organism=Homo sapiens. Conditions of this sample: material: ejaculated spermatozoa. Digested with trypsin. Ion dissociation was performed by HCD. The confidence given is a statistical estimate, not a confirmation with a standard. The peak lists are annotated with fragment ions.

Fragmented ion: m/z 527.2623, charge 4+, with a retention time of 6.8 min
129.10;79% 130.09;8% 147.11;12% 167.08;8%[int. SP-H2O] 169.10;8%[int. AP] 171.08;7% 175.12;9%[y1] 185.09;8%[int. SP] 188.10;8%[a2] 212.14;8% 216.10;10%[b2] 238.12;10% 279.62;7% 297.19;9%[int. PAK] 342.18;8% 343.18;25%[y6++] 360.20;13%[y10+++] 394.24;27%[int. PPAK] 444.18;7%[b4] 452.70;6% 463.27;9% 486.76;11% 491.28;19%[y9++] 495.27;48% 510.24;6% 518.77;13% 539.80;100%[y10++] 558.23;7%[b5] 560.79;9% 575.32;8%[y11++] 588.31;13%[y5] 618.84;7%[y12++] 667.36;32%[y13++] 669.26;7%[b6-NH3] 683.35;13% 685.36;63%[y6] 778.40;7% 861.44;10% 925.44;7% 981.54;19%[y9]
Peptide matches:
1. NTNNNQSPSAPPAKPPSTQR (prob. 0.99)
Modifications: none
Molecular formula: C86H140N30O32
Theoretical neutral mass: 2105.0250 Da
Precursor error: -2.3 ppm
Explained intensity: 59%
Cleavages seen: 11 of 19
From protein: A-kinase anchor protein 4 (AKAP4, Q5JQC9)
Residues: 184-203
Organism: Homo sapiens
Precursor neutral mass: 2105.020 Da